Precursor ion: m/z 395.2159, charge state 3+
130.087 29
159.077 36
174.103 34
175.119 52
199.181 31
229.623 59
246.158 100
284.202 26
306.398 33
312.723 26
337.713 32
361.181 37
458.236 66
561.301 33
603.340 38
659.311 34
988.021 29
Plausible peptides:
#1 LIGIDDVPDAR	99%
PTMs: none; Calculated mass: 1182.6245 Da; Precursor error: +1.2 ppm; Intensity explained: 53%; Bonds covered: 5 of 10; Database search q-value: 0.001; Protein: Disabled homolog 2 (Dab2, P98078); Precursor neutral mass: 1182.626 Da; Order not shown by the fragments: L1-G3, I4-V7
Labelled peaks:
175.12 y1
199.18 a2
229.62 y4^2
246.16 y2
284.20 b3
361.18 y3
458.24 y4

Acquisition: This one is from Mus musculus. Protease for the digest: trypsin. Instrument = Orbitrap Exploris 480; fragmentation = HCD.